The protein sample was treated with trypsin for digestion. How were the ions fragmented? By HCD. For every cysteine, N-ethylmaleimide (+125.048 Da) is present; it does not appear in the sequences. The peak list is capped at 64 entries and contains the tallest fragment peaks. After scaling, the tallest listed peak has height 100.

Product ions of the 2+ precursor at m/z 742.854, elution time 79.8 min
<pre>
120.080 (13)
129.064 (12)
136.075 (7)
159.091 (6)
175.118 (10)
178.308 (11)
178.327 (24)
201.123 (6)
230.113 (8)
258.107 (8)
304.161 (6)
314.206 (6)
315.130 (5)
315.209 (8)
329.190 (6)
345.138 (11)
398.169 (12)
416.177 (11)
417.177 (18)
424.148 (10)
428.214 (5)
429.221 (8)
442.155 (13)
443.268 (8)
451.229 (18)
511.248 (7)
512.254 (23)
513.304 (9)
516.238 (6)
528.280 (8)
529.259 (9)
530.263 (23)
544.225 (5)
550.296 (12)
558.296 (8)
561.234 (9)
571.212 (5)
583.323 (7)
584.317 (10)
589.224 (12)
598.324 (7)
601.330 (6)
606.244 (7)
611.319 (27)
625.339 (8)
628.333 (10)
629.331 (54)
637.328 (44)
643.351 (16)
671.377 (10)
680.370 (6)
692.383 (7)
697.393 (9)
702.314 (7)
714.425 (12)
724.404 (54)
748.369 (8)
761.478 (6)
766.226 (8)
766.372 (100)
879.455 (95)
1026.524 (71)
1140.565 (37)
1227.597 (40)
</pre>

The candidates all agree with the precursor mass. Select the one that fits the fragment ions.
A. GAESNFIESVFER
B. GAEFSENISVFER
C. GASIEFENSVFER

Selected: A, GAESNFIESVFER. Matched b and y ions stand at 14 for A, 8 for B and 6 for C.

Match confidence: 0.99
Ion assignments: {"y1": 175.118, "y2": 304.161, "y3": 451.229, "y4": 550.296, "y5": 637.328, "y6": 766.372, "y7": 879.455, "y8": 1026.524, "y9": 1140.565, "y10": 1227.597, "b2": 129.064, "b3": 258.107, "b4": 345.138, "b6": 606.244, "y6-H2O": 748.369, "b5-NH3": 442.155, "b6-NH3": 589.224, "b7-NH3": 702.314, "a3": 230.113, "F immonium": 120.080}